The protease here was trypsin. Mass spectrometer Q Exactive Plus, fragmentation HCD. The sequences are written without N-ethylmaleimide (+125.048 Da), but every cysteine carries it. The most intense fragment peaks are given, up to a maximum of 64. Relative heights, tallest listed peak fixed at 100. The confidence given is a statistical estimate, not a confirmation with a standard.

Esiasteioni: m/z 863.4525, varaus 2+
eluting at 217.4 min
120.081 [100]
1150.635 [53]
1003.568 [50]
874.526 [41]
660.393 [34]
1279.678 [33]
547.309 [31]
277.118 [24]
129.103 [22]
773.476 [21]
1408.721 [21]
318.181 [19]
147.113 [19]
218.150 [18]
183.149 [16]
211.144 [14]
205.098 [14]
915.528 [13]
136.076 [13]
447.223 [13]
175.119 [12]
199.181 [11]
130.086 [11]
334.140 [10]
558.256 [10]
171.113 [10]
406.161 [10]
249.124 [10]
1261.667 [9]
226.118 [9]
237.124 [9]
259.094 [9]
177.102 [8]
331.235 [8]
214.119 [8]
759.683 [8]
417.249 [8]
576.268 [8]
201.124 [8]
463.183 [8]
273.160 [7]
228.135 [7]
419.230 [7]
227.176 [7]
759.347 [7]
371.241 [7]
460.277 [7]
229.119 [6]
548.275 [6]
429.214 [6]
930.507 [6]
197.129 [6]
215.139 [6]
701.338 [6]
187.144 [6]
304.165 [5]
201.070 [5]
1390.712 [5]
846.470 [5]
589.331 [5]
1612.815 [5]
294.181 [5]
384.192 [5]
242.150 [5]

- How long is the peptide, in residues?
  It contains 15 residues.

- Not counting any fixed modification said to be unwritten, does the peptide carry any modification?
  No modifications to list.

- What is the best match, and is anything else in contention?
  LGFEEFETLLSEIAK [very high, 99%]

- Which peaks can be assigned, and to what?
  120.081 is imm(F); 1150.635 is y10; 1003.568 is y9; 874.526 is y8; 660.393 is y6; 1279.678 is y11; 547.309 is y5; 277.118 is int(FE); 129.103 is y1-H2O; 773.476 is y7; 1408.721 is y12; 318.181 is b3; 147.113 is y1; 218.150 is y2; 205.098 is int(GF); 447.223 is b4; 199.181 is int(LL-CO); 130.086 is y1-NH3; 334.140 is int(GFE); 558.256 is b5-H2O; 171.113 is b2; 406.161 is int(FEE); 249.124 is int(FE-CO); 1261.667 is y11-H2O; 259.094 is int(EE); 177.102 is int(GF-CO); 331.235 is y3; 576.268 is b5; 201.124 is y2-NH3; 463.183 is int(GFEE); 419.230 is a4; 227.176 is int(LL); 460.277 is y4; 548.275 is a5; 429.214 is b4-H2O; 197.129 is int(TL-H2O); 215.139 is int(TL); 187.144 is int(TL-CO); 1390.712 is y12-H2O; 1612.815 is y14

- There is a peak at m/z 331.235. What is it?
  m/z: 331.235 | Ion: y3 | Description: the last 3 residues (IAK), charge 1+